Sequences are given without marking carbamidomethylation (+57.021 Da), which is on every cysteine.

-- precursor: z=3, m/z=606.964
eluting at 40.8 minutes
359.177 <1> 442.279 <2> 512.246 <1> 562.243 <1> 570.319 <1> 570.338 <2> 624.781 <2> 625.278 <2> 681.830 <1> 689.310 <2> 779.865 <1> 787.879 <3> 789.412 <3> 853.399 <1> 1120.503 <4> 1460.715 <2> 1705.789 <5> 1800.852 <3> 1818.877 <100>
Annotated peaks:
442.279,y4
570.338,y5 +Q
624.781,y11++
1460.715,y13 +VI
787.879,y14++ +N
1705.789,y15 +M
853.399,y15++
359.177,b3 +IMN
1120.503,b10
1818.877,prec
625.278,y11++ iso1
ID: IMNVIGEPIDEQGPIR with a potassium ion in place of a proton (+37.956 Da); the site is not settled
Confidence: low, 40%
Alternative assignments: none
Observed mass: 1817.870 Da

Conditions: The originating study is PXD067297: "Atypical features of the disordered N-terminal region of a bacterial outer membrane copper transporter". The sample was taken from Caulobacter vibrioides NA1000. Experimental condition: strain: NA1000; medium: PYE. The protease used was trypsin. Acquisition was done on timsTOF Pro.